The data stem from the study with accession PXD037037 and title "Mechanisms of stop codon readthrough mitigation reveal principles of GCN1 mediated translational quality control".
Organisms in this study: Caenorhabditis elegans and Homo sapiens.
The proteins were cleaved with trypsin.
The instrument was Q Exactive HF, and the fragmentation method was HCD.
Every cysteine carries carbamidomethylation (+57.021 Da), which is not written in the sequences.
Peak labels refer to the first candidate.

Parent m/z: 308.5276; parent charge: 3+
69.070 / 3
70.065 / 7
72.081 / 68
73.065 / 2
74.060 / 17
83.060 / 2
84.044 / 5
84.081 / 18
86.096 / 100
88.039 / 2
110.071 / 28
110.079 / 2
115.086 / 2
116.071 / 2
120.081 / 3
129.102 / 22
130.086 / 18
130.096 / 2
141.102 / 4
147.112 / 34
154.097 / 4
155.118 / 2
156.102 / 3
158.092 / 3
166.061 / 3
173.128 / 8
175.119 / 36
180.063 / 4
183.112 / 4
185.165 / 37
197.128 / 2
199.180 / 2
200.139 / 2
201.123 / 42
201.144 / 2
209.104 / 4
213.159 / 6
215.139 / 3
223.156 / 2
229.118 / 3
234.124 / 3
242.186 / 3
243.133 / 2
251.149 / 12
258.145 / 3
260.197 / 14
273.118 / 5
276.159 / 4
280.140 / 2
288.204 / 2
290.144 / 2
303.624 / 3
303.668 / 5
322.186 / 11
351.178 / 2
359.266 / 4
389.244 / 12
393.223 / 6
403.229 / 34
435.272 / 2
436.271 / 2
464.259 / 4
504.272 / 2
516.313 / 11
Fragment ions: y1 (147.112) | y1^2+ (74.060) | y2 (260.197) | y3 (359.266) | b2 (251.149) | b3 (322.186) | b4 (393.223) | b5 (464.259) | y1-18 (129.102) | y1-17 (130.086) | y2-18 (242.186) | a2 (223.156) | TV-28 internal (173.128) | TV-18 internal (183.112) | VI-28 internal (185.165) | TV internal (201.123) | HA internal (209.104) | VI internal (213.159) | HAA internal (280.140) | HAAA internal (351.178) | Imm-V (72.081) | Imm-K-17 (84.081) | Imm-L/I (86.096) | Imm-H (110.071)
Potential peptides:
  LHAAATVIK	high
PTMs: none; Formula: C42H74N12O11; Monoisotopic mass: 922.5600 Da; Bonds covered: 7 of 8; Source protein: Unconventional myosin-XIX (MYO19, Q96H55); Location: 806-814; Organism: Homo sapiens; Observed mass: 922.561 Da